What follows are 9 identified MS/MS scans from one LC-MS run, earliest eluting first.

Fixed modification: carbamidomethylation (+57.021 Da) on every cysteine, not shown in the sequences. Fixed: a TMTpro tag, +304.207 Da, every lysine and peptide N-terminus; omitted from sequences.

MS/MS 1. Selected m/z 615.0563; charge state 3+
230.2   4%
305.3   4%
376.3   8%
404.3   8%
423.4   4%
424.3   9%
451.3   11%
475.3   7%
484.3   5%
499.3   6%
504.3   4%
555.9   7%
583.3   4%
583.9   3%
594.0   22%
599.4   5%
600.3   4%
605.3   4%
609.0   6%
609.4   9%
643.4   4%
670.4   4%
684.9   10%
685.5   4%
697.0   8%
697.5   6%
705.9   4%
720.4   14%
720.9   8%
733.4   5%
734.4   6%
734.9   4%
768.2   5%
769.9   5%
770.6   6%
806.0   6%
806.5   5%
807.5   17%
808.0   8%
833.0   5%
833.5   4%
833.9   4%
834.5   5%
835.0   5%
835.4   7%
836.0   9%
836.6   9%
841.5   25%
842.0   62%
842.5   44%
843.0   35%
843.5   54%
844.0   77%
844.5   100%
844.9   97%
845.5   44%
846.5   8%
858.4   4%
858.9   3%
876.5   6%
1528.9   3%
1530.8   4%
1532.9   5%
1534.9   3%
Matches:
  AQTQLNKK: fairly confident, 90%
Peak assignments: b1 at 376.3; y1 at 451.3; y3++ at 499.3; b2 at 504.3; y4++ at 555.9; b3 at 605.3; precursor-H2O+++ at 609.4; y6++ at 670.4; b7++ at 697.0; b4 at 733.4; y7++ at 734.4

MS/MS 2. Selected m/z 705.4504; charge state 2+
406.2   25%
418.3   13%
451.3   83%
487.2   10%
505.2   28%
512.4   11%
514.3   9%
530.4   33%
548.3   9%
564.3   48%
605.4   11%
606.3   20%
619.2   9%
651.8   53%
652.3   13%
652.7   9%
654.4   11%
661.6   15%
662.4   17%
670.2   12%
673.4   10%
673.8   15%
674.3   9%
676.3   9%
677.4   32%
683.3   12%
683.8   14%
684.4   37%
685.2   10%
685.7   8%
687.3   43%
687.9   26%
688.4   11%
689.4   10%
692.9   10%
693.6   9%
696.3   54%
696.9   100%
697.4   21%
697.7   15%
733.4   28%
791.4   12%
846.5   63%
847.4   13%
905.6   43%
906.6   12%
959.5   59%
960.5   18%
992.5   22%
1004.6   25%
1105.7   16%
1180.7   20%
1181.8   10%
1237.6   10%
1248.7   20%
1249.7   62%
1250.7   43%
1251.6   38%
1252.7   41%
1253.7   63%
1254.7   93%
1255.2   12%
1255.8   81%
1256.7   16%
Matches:
  TVNNLLK: confident, 99%
Peak assignments: b1 at 406.2; y1 at 451.3; b2-H2O at 487.2; b2 at 505.2; y2 at 564.3; y3 at 677.4; precursor-H2O++ at 696.9; b4 at 733.4; y4 at 791.4; b5 at 846.5; b5 M+1 at 847.4; y5 at 905.6; y5 M+1 at 906.6; b6 at 959.5; b6 M+1 at 960.5; y6 at 1004.6

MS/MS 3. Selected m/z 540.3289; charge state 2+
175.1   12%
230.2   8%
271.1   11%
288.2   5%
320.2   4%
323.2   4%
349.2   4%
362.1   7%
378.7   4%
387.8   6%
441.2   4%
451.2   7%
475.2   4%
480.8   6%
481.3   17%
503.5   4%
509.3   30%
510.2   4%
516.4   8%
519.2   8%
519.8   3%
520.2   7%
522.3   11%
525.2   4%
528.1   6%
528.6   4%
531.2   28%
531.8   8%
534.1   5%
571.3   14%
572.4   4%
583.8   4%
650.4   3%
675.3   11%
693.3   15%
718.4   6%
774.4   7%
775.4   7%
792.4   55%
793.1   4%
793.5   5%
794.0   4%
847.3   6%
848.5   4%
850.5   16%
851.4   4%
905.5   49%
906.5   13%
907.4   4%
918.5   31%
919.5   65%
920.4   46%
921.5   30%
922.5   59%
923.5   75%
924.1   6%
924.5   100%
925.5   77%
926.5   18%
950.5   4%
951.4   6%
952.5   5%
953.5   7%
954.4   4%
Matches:
  GFPSVLR: fairly confident, 95%
Peak assignments: y1 at 175.1; y2-NH3 at 271.1; y2 at 288.2; a2 at 481.3; b2 at 509.3; b2 M+1 at 510.2; precursor-H2O++ at 531.2; y5 at 571.3; y5 M+1 at 572.4; b4-H2O at 675.3; b4 at 693.3; y6 at 718.4; b5-H2O at 774.4; b5 at 792.4; b6 at 905.5; b6 M+1 at 906.5

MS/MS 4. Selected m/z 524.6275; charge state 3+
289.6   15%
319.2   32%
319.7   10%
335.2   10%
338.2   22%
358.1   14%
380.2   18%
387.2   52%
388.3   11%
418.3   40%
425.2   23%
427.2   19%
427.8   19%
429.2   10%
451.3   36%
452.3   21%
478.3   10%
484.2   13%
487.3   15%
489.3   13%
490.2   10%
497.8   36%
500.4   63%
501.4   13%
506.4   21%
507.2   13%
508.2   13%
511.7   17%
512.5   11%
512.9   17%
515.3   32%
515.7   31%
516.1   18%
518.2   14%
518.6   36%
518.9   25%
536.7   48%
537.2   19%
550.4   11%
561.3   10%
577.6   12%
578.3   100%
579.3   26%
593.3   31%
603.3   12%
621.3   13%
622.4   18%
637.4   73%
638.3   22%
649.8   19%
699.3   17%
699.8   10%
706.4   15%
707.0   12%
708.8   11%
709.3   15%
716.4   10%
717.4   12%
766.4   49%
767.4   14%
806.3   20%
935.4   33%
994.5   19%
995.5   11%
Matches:
  ICPMEHILVR: confident, 99%
Peak assignments: y5++ at 319.2; y3 at 387.2; y3 M+1 at 388.3; b1 at 418.3; y8++ at 497.8; y4 at 500.4; y4 M+1 at 501.4; precursor-H2O+++ at 518.6; b6++ at 536.7; a2 at 550.4; b2 at 578.3; b2 M+1 at 579.3; b7++ at 593.3; y5 at 637.4; y5 M+1 at 638.3; b8++ at 649.8; b9++ at 699.3; y6 at 766.4; y6 M+1 at 767.4; b4 at 806.3; b5 at 935.4; y8 at 994.5; y8 M+1 at 995.5

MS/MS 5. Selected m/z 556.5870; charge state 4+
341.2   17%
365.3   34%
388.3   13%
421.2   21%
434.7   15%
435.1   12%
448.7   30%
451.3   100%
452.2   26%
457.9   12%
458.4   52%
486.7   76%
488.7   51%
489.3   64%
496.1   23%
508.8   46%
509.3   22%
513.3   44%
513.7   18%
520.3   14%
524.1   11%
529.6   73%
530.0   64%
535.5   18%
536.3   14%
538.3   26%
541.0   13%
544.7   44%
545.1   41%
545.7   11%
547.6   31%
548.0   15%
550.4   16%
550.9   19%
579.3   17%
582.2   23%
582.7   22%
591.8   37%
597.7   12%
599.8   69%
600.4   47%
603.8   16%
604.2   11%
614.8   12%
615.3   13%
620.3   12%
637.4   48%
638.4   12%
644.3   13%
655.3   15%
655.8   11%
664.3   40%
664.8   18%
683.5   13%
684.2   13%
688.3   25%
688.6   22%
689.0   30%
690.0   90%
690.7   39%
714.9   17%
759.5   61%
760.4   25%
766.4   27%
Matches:
  ILLDHEKEWK: confident, 99%
Peak assignments: b5++ at 448.7; y1 at 451.3; y1 M+1 at 452.2; y6+++ at 489.3; b6++ at 513.3; y2 at 637.4; y2 M+1 at 638.4; b3 at 644.3; y5++ at 664.3; b4 at 759.5; b4 M+1 at 760.4; y3 at 766.4

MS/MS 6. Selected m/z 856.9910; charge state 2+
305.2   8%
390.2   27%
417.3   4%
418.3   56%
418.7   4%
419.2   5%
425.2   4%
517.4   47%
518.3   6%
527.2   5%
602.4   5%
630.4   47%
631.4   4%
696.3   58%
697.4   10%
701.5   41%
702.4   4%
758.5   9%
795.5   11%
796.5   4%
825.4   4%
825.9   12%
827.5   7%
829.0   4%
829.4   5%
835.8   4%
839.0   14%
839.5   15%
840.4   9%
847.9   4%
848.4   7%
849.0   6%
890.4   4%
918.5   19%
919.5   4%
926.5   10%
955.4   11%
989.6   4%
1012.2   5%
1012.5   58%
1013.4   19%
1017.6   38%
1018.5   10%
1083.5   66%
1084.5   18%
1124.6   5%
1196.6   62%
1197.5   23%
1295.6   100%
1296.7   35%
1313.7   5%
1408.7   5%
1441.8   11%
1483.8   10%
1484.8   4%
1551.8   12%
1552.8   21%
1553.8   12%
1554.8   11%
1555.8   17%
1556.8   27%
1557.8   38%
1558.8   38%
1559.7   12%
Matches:
  IVLAGCVPQAQPR: confident, 99%
Peak assignments: a1 at 390.2; b1 at 418.3; b2 at 517.4; b2 M+1 at 518.3; a3 at 602.4; b3 at 630.4; b3 M+1 at 631.4; y6 at 696.3; y6 M+1 at 697.4; b4 at 701.5; b4 M+1 at 702.4; b5 at 758.5; y7 at 795.5; y7 M+1 at 796.5; precursor-H2O++ at 847.9; a6 at 890.4; b6 at 918.5; b6 M+1 at 919.5; y8 at 955.4; a7 at 989.6; y9 at 1012.5; y9 M+1 at 1013.4; b7 at 1017.6; b7 M+1 at 1018.5; y10 at 1083.5; y10 M+1 at 1084.5; y11 at 1196.6; y11 M+1 at 1197.5; y12 at 1295.6; y12 M+1 at 1296.7; b10 at 1313.7; b11 at 1441.8

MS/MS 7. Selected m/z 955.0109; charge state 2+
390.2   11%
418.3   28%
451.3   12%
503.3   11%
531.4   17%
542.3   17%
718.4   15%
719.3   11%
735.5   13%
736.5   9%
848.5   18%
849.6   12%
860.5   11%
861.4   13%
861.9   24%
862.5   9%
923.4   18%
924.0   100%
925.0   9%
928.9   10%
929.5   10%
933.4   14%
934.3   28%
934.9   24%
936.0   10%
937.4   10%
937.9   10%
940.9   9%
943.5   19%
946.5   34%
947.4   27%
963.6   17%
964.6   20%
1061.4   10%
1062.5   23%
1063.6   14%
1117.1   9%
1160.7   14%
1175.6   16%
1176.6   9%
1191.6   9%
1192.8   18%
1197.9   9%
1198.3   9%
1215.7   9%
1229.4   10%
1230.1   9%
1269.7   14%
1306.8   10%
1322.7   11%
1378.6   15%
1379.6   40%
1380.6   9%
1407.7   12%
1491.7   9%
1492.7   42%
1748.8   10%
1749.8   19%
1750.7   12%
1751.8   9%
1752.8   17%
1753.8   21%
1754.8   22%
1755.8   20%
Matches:
  LLGFLDVENTPCAR: confident, 99%
Peak assignments: a1 at 390.2; b1 at 418.3; y4 at 503.3; b2 at 531.4; y6 at 718.4; b4 at 735.5; b5 at 848.5; b5 M+1 at 849.6; y8 at 946.5; b6 at 963.6; y9 at 1061.4; b7 at 1062.5; b7 M+1 at 1063.6; b8 at 1191.6; y12 at 1378.6; y13 at 1491.7

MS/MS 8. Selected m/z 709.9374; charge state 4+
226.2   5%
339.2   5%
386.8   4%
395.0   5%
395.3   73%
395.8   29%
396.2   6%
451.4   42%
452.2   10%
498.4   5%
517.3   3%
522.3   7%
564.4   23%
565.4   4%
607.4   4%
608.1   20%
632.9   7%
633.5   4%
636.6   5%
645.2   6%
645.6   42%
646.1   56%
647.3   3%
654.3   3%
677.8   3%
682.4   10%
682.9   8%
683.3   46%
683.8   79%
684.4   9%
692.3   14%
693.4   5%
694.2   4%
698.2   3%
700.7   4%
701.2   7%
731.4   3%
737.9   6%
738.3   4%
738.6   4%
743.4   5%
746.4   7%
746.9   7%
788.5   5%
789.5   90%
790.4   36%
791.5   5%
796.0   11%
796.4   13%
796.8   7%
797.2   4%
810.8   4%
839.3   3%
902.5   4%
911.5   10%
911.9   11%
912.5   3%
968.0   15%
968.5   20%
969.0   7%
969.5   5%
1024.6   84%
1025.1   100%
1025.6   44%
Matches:
  DKVTLVVGASQDIIPQLK: confident, 99%
Peak assignments: y4++ at 395.3; y1 at 451.4; y1 M+1 at 452.2; y2 at 564.4; y2 M+1 at 565.4; b7++ at 682.4; y3 at 692.3; y3 M+1 at 693.4; b9++ at 746.4; y4 at 789.5; y4 M+1 at 790.4; b12++ at 911.9; b13++ at 968.5; b14++ at 1025.1

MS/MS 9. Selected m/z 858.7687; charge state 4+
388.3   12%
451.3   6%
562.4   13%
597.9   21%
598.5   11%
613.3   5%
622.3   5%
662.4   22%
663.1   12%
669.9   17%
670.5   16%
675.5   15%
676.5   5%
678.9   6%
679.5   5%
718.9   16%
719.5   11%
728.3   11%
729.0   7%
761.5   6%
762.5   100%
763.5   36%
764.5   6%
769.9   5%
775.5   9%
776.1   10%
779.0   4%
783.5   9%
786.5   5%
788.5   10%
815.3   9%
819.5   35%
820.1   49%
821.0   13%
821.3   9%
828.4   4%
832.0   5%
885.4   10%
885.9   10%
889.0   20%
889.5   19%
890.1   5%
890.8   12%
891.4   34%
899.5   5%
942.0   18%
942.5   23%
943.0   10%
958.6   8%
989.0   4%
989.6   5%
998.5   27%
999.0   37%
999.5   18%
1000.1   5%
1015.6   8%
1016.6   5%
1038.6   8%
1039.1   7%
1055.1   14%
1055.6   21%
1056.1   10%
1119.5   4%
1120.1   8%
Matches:
  APDVVIGADTIVTVGGLILEKPVDK: confident, 99%
Peak assignments: y1 at 451.3; y5++ at 597.9; y6++ at 662.4; y7++ at 718.9; b12++ at 728.3; y4 at 762.5; y4 M+1 at 763.5; b13-H2O++ at 769.9; y8++ at 775.5; b13++ at 779.0; b5 at 786.5; b14-H2O++ at 819.5; b14++ at 828.4; b16++ at 885.4; y11++ at 889.0; b6 at 899.5; b17++ at 942.5; y13++ at 989.0; b18++ at 999.0; y14++ at 1038.6; b19++ at 1055.6

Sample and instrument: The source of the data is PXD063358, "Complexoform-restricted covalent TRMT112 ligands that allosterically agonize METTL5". Sample source (organism): Homo sapiens. Sample details: strain: Ramos; material: cells; extract: streptavidin enrichment of probe-labelled proteins (protein-directed ABPP); method: TMT multiplex, MS3, Orbitrap; multiplexed conditions: DMSO or competitors FWG-1A, FWG-1B, FWG-2A, FWG-2B (50 µM, 3 h) followed by alkyne probes FWG-3A, FWG-3B, FWG-4A, FWG-4B (10 µM, 1 h); fraction: 09. Proteins were cut into peptides with trypsin. Which fragmentation method? CID. MS2 resolution: low (0.5 m/z tolerance).